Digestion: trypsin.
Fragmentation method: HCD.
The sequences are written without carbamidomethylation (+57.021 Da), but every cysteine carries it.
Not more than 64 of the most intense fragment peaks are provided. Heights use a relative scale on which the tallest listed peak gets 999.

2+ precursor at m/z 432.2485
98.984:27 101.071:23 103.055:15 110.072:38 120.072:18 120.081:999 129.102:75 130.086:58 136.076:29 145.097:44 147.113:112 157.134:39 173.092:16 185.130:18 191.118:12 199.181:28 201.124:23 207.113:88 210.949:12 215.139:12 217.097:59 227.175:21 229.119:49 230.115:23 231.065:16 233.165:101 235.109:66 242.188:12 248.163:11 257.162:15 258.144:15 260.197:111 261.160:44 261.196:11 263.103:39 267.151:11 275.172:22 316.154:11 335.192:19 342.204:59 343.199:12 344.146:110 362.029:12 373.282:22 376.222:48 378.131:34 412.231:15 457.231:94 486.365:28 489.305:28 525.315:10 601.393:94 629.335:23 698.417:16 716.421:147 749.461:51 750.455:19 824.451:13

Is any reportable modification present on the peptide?
No.

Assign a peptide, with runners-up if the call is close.
FDDLLIK, probability 98%

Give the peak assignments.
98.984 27 none
101.071 23 none
103.055 15 none
110.072 38 none
120.072 18 none
120.081 999 F immonium
129.102 75 y(1)-H2O
130.086 58 y(1)-NH3
136.076 29 none
145.097 44 none
147.113 112 y(1)
157.134 39 none
173.092 16 none
185.130 18 none
191.118 12 none
199.181 28 internal-LL-CO
201.124 23 internal-DL-CO
207.113 88 none
210.949 12 none
215.139 12 none
217.097 59 none
227.175 21 internal-LL
229.119 49 internal-DL
230.115 23 none
231.065 16 none
233.165 101 none
235.109 66 a(2)
242.188 12 y(2)-H2O
248.163 11 none
257.162 15 none
258.144 15 none
260.197 111 y(2)
261.160 44 none
261.196 11 none
263.103 39 b(2)
267.151 11 none
275.172 22 none
316.154 11 none
335.192 19 none
342.204 59 internal-DLL
343.199 12 none
344.146 110 internal-DDL
362.029 12 none
373.282 22 y(3)
376.222 48 none
378.131 34 b(3)
412.231 15 none
457.231 94 internal-DDLL
486.365 28 y(4)
489.305 28 none
525.315 10 none
601.393 94 y(5)
629.335 23 none
698.417 16 none
716.421 147 y(6)
749.461 51 none
750.455 19 none
824.451 13 none

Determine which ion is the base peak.
Peak at m/z 120.081, assigned F immonium: the immonium ion of phenylalanine.

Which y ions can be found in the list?
y1, y2, y3, y4, y5 and y6.

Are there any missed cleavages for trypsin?
It has none.